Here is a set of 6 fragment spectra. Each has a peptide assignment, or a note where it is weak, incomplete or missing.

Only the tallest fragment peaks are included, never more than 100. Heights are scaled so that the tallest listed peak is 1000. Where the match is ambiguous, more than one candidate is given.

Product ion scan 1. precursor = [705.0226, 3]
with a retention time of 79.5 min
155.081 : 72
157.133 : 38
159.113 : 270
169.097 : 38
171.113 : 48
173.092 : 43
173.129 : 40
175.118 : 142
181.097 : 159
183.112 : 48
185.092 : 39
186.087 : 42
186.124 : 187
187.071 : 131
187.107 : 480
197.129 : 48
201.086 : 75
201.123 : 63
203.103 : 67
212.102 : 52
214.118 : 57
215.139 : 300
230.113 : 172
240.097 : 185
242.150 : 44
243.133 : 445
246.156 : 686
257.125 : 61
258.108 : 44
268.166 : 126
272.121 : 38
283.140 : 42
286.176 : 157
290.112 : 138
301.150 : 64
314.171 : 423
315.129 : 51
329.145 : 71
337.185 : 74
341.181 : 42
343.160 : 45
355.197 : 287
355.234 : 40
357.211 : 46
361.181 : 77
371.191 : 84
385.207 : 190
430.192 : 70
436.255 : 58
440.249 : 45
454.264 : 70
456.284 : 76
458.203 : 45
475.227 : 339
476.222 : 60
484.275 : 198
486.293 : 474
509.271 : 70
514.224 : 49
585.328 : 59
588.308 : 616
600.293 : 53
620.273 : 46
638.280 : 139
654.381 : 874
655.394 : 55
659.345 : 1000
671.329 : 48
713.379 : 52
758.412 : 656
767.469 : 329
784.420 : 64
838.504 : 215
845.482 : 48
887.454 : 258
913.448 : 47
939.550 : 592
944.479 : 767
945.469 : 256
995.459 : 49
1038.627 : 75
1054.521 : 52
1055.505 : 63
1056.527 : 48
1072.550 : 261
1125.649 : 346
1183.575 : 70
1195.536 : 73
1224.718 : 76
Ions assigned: 659.345 (y6) | 944.479 (y9) | 246.156 (y2) | 758.412 (y7) | 588.308 (y5) | 243.133 (b2) | 314.171 (b3) | 475.227 (y4) | 215.139 (a2) | 1072.550 (y10) | 887.454 (y8) | 484.275 (b5) | 385.207 (b4) | 240.097 (internal EQ-H2O) | 230.113 (internal TQ) | 181.097 (y3^2) | 286.176 (a3) | 175.118 (y1) | 187.071 (internal GE) | 371.191 (y7-NH3^2) | 361.181 (y3) | 456.284 (a5) | 201.086 (internal EA) | 329.145 (internal QAE) | 1183.575 (y11-NH3) | 430.192 (internal TQAE) | 301.150 (internal TQA) | 784.420 (b8) | 201.123 (internal VT) | 1055.505 (y10-NH3) | 257.125 (internal QQ) | 585.328 (b6) | 713.379 (b7) | 1054.521 (y10-H2O) | 212.102 (internal TQ-H2O) | 315.129 (internal QGE) | 183.112 (internal VT-H2O) | 171.113 (internal AV) | 913.448 (b9) | 357.211 (a4) | 343.160 (internal LND) | 458.203 (y4-NH3) | 242.150 (internal AAV) | 258.108 (internal EQ) | 173.092 (internal EA-CO) | 186.087 (internal QG) | 283.140 (internal TQA-H2O) | 173.129 (internal VT-CO) | 272.121 (internal EAA)
Top hit: LEAAVTQAEQQGEVALNDAR
Confidence: 0.99
Close rivals: none

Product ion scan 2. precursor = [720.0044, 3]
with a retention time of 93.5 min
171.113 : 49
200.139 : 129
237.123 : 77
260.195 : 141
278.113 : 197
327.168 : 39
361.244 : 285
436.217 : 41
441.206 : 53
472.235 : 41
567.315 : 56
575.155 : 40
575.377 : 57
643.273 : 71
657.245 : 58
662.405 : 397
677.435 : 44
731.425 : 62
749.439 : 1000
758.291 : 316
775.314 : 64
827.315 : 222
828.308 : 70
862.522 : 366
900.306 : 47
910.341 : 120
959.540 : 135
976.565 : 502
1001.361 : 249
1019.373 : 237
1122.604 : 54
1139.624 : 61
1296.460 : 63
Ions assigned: 749.439 (y7) | 976.565 (y9) | 662.405 (y6) | 862.522 (y8) | 758.291 (b7) | 361.244 (y3) | 1001.361 (b9-H2O) | 1019.373 (b9) | 278.113 (internal YN) | 260.195 (y2) | 959.540 (y9-NH3) | 643.273 (b6) | 1296.460 (b11) | 731.425 (y7-H2O) | 1139.624 (y10) | 657.245 (internal PQNSDD) | 575.377 (y5) | 1122.604 (y10-NH3) | 441.206 (b4) | 171.113 (a2) | 900.306 (b8-H2O) | 327.168 (b3)
Top hit: TPQNSDDC(+57.02)TYNLSSTLTLK
Confidence: 0.99
Close rivals: none

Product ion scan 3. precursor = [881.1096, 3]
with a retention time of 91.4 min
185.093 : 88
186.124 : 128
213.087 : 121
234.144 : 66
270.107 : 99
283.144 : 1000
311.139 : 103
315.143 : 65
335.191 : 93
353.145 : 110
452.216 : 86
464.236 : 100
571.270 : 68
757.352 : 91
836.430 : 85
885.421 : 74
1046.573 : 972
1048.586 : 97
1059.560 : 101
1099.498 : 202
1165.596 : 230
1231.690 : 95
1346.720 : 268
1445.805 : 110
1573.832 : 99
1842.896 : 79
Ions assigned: 283.144 (a2) | 1046.573 (y10) | 1346.720 (y13) | 1165.596 (y22^2) | 186.124 (internal GK) | 213.087 (internal PD) | 1445.805 (y14) | 311.139 (b2) | 1059.560 (y20^2) | 464.236 (y4) | 270.107 (internal PDG) | 1573.832 (y15) | 1231.690 (y12) | 335.191 (y3) | 185.093 (internal PD-CO) | 836.430 (y8) | 571.270 (internal PDGTVT) | 234.144 (y2) | 315.143 (internal WQ)
Top hit: YFPDGTVTWQVDGKPLTTGIETSK picked at isotope +1
Confidence: 0.90
Close rivals: none

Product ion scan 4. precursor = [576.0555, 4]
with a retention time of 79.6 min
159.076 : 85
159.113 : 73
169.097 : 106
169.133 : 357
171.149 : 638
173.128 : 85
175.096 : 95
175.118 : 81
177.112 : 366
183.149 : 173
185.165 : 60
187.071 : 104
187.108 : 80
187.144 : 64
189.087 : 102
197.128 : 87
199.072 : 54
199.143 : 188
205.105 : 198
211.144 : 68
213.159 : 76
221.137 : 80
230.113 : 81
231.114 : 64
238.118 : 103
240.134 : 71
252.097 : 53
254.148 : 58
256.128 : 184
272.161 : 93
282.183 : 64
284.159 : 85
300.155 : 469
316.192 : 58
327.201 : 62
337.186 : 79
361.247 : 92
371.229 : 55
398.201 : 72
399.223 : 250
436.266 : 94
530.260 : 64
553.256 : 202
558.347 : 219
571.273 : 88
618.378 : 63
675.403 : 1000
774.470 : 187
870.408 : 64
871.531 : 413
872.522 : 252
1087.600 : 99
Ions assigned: 675.403 (y7) | 300.155 (b3) | 871.531 (y9) | 399.223 (b4) | 774.470 (y8) | 256.128 (internal PAS) | 187.071 (b2) | 238.118 (internal PAS-H2O) | 1087.600 (y11) | 436.266 (y9^2) | 272.161 (a3) | 361.247 (y3) | 571.273 (internal PASVSE) | 159.076 (a2) | 398.201 (internal QTPA) | 530.260 (b5) | 618.378 (y6) | 254.148 (internal PVG) | 371.229 (a4)
Top hit: ADIVMTQTPASVSEPVGGTVTIK
Confidence: 0.90
Close rivals: none

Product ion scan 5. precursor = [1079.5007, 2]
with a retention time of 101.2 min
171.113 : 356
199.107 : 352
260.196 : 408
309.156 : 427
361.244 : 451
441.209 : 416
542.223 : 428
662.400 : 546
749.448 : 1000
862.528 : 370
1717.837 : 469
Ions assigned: 749.448 (y7) | 662.400 (y6) | 361.244 (y3) | 542.223 (internal PQNSD) | 309.156 (b3-H2O) | 441.209 (b4) | 260.196 (y2) | 862.528 (y8) | 171.113 (a2) | 199.107 (b2)
Top hit: TPQNSDDC(+57.02)TYNLSSTLTLK
Confidence: 0.90
Close rivals: none

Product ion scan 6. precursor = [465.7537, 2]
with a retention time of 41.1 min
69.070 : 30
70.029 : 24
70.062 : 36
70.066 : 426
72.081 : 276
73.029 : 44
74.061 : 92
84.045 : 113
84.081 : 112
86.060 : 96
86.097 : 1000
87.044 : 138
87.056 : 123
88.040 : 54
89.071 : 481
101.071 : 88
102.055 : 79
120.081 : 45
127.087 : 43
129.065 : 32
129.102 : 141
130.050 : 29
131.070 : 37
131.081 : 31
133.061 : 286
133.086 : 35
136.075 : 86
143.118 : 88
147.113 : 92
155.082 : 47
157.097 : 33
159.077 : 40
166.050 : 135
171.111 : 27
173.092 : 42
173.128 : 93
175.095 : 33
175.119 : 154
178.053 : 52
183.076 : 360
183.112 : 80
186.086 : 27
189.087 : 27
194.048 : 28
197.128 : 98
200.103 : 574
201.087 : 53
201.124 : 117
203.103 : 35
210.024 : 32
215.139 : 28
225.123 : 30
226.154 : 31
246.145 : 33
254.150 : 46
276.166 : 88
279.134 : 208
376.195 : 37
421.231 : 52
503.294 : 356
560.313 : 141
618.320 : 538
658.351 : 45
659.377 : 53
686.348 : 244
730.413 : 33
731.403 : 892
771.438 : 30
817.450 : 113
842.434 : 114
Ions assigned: 86.097 (immonium L/I) | 731.403 (y6) | 200.103 (b2) | 618.320 (y5) | 183.076 (b2-NH3) | 503.294 (y4) | 175.119 (y1) | 87.056 (immonium N) | 842.434 (y7-NH3) | 84.045 (immonium Q-NH3) | 197.128 (internal LT-H2O) | 74.061 (immonium T) | 101.071 (immonium Q) | 276.166 (y2) | 88.040 (immonium D) | 421.231 (y7-H2O^2) | 215.139 (internal LT)
Top hit: AQIDNLTR
Confidence: 0.80
Close rivals: none

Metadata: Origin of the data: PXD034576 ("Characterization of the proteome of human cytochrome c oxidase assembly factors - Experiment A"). Material from Homo sapiens was analysed. Affinity purification of the copper chaperones COX11, COX19 and PET191 from HEK293T cells, followed by LC-MS/MS, to identify their interacting proteins in cytochrome c oxidase assembly. A rabbit IgG immunoprecipitation serves as the negative control. Immunoprecipitation with specific antibodies on protein A beads, elution with SDS, acetone precipitation, trypsin digestion, LC-MS/MS on Q Exactive Plus, label-free. The proteins underwent trypsin digestion.